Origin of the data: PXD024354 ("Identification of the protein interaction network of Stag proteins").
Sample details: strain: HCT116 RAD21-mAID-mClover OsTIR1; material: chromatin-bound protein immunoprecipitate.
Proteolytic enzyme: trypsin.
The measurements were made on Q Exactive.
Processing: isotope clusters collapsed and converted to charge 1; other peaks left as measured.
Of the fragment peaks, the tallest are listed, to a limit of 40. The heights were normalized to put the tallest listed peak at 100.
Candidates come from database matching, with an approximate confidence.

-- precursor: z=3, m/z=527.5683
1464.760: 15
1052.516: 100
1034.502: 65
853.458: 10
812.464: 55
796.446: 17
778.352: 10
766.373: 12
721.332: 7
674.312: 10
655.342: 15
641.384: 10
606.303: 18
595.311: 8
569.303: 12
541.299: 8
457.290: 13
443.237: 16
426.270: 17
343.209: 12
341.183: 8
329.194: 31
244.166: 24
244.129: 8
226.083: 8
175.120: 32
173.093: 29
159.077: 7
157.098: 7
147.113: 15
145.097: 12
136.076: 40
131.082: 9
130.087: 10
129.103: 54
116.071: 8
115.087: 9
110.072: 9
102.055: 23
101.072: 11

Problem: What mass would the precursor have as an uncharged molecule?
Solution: The neutral mass is 1579.683 Da, from (m/z − 1.00728) × 3.

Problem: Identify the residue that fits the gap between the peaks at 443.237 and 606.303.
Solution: The two peaks differ by 163.066; this matches tyrosine (Y), residue mass 163.063.

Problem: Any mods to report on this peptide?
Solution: The answer is no.

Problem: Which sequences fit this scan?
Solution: KASGSENEGDYNPGR [0.99]

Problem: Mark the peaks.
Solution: 175.120 y1 | 329.194 y3 | 443.237 y4 | 606.303 y5 | 721.332 y6 | 778.352 y7 | 674.312 b7 | 102.055 immonium E | 136.076 immonium Y

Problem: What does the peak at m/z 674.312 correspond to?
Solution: m/z 674.312: b7, the first 7 residues (KASGSEN), charge 1+.